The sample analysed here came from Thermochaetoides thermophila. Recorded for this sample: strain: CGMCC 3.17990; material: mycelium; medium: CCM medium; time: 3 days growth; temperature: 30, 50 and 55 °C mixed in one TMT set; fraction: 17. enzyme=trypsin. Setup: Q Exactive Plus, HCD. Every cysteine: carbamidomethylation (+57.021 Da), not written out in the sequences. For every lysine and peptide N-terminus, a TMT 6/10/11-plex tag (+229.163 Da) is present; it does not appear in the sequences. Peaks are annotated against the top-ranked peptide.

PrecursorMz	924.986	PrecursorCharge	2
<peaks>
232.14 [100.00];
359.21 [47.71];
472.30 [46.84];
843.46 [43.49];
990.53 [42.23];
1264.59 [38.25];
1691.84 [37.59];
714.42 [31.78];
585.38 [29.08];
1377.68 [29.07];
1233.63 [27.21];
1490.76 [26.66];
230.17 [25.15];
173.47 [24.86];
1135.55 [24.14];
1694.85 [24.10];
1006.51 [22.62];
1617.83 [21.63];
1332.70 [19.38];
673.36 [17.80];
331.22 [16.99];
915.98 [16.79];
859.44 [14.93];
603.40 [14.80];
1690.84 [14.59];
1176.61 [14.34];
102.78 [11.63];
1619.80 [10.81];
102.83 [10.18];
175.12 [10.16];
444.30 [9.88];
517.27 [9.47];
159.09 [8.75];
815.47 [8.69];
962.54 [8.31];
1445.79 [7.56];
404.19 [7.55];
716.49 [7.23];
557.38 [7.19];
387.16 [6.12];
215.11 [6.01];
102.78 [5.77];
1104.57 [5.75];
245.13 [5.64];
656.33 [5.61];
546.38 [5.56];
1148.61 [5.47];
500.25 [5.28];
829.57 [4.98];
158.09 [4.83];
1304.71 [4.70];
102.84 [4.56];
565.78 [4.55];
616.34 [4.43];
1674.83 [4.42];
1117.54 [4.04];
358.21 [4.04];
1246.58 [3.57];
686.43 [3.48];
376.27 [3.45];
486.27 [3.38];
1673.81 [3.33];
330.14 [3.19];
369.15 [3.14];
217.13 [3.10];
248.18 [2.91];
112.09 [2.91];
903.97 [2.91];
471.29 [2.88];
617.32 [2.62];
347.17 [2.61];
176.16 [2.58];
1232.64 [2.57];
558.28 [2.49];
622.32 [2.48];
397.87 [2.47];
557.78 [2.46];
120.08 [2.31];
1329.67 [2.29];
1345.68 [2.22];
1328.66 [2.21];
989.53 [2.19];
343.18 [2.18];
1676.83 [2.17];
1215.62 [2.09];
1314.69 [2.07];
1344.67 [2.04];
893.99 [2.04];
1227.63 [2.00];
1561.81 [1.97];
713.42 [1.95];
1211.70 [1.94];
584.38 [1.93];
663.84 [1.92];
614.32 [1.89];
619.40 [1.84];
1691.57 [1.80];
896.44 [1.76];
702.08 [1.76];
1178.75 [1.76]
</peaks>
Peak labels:
175.12	y1 +R
232.14	y2 +G
347.17	y3 +D
404.19	y4 +G
517.27	y5 +I
616.34	y6 +V
673.36	y7 +G
859.44	y8 +W
1006.51	y9 +F
1135.55	y10 +E
1264.59	y11 +E
1377.68	y12 +I
1490.76	y13 +L
359.21	b1 +E
472.30	b2 +L
585.38	b3 +I
714.42	b4 +E
843.46	b5 +E
990.53	b6 +F
1176.61	b7 +W
1233.63	b8 +G
1332.70	b9 +V
1445.79	b10 +I
1617.83	b12 +GD
158.09	y1-NH3
215.11	y2-NH3
330.14	y3-NH3
387.16	y4-NH3
500.25	y5-NH3
656.33	y7-NH3
1117.54	y10-H2O
1246.58	y11-H2O
1215.62	b8-H2O
1314.69	b9-H2O
331.22	a1
444.30	a2
557.38	a3
686.43	a4
815.47	a5
962.54	a6
1148.61	a7
1304.71	a9
915.98	precursor-H2O++
343.18	int. WGV
112.09	R-NH3 immonium
120.08	F immonium
159.09	W immonium
230.17	intact tag
Interpretation: ELIEEFWGVIGDGR, probability 0.99
PTMs: only the fixed ones
Molecular formula: C82[13C]4H130N19[15N]O25
Calculated monoisotopic mass: 1847.9621 Da
Explained intensity: 74%
Bonds covered: 13 of 13
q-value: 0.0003
From protein: Inositol-1-monophosphatase (CTHT_0038440, G0S8K8)
Protein positions: 285-298
Observed mass: 1847.957 Da